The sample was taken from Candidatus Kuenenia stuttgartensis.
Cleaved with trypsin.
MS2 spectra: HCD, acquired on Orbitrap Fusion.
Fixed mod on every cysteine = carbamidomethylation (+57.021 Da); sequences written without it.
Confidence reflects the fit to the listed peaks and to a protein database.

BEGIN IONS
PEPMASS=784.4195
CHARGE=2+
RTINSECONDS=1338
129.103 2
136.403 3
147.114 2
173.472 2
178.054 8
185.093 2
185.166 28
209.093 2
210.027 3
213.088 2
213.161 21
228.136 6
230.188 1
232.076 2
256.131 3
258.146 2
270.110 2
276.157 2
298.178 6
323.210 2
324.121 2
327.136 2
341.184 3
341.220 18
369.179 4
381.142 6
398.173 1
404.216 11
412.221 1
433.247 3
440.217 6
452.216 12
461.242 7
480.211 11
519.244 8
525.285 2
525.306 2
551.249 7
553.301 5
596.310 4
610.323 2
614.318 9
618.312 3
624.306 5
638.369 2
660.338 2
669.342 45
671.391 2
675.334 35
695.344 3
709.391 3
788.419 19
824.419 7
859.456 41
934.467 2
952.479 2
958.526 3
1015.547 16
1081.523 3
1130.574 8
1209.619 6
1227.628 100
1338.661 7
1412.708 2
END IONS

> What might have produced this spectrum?
LVQPDGVAIGVDGAEK [secure, 99%]

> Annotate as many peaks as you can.
129.103 y1-H2O+; 147.114 y1+; 185.093 internal PD-CO; 185.166 a2+; 213.088 internal PD; 213.161 b2+; 228.136 internal VQ; 258.146 y2-H2O+; 270.110 internal PDG; 276.157 y2+; 323.210 b3-H2O+; 341.220 b3+; 369.179 internal PDGV; 404.216 y4+; 440.217 internal VQPD; 519.244 y5+; 525.306 a5+; 553.301 b5+; 610.323 b6+; 614.318 y13++; 618.312 y6+; 669.342 y14-H2O++; 675.334 y7+; 709.391 b7+; 788.419 y8+; 859.456 y9+; 958.526 y10+; 1015.547 y11+; 1130.574 y12+; 1209.619 y13-H2O+; 1227.628 y13+; 1338.661 y14-NH3+

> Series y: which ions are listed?
y1, y2, y4, y5, y6, y7, y8, y9, y10, y11, y12 and y13.

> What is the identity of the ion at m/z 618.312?
It is y6+ at m/z 618.312: the last 6 residues (VDGAEK), charge 1+.